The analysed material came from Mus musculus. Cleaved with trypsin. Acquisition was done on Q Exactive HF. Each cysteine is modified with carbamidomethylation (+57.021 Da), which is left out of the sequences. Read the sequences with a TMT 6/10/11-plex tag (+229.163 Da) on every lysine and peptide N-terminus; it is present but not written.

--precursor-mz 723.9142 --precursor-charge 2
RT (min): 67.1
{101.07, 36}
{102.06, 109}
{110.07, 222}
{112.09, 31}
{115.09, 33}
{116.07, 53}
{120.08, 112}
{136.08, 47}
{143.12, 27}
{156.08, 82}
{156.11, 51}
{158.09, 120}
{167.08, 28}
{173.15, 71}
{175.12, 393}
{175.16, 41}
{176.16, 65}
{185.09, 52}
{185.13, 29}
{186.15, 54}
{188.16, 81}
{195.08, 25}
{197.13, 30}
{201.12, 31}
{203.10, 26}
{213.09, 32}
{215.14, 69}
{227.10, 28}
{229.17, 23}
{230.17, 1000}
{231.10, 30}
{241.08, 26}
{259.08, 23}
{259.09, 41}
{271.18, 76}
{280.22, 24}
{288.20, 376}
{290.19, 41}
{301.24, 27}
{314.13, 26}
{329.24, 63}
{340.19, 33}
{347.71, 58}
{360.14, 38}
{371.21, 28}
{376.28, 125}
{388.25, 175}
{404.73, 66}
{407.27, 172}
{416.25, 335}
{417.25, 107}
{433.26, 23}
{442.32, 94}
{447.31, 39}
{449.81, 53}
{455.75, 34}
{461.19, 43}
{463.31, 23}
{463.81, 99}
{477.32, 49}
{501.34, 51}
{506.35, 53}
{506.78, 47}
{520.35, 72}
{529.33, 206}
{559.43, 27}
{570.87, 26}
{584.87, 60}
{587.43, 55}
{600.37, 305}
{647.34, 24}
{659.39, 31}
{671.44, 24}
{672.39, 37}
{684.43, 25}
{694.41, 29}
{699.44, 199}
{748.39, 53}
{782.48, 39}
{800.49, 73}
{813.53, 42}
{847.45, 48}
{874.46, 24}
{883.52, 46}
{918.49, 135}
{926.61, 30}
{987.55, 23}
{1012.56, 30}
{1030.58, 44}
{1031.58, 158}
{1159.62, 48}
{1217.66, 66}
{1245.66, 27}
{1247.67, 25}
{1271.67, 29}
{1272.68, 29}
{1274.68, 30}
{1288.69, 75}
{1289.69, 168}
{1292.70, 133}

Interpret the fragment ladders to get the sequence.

Neutral mass 1445.814 Da (precursor m/z 723.9142, 2+).

y ions in order from the C-terminus, measured from water plus a proton (19.018):
y1 175.12: +156.10 = R
y2 288.20: +113.08 = L/I
y3 417.25: +129.05 = E
y5 647.34: +230.09 = a gap (could be E + T, or M + V, in either order)
y6 748.39: +101.05 = T
y7 847.45: +99.06 = V
y8 918.49: +71.04 = A
y9 1031.58: +113.09 = L/I
Subtract the last y ion from the whole peptide (MH+): 415.24 = W with the terminal +229.16

Here is the b series, read from the N-terminus and starting from a proton (1.007):
b1 416.25: +415.24 = W with the terminal +229.16
b2 529.33: +113.08 = L/I
b3 600.37: +71.04 = A
b4 699.44: +99.07 = V
b5 800.49: +101.05 = T
b7 1030.58: +230.09 = a gap (could be E + T, or M + V, in either order)
b8 1159.62: +129.04 = E
From the end of the b ladder to the whole peptide (MH+, less water): 269.19 = a gap (could be L/I + R, in either order)

From these steps alone: WLAVT[gap 230.09]ELR. Any L could be I.

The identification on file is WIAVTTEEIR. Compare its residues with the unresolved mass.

230.09 = TE (calculated 230.090)
The whole peptide comes to 1445.808 Da, against 1445.814 measured.

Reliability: 99%
Fragment ions:
102.06  immonium E
112.09  immonium R-NH3
158.09  y1-NH3
175.12  y1
230.17  intact tag
271.18  y2-NH3
288.20  y2
360.14  int TEE
388.25  a1
416.25  b1
417.25  y3
461.19  int TTEE
501.34  a2
529.33  b2
600.37  b3
647.34  y5
671.44  a4
699.44  b4
748.39  y6
782.48  b5-H2O
800.49  b5
847.45  y7
883.52  b6-H2O
918.49  y8
1012.56  b7-H2O
1030.58  b7
1031.58  y9
1159.62  b8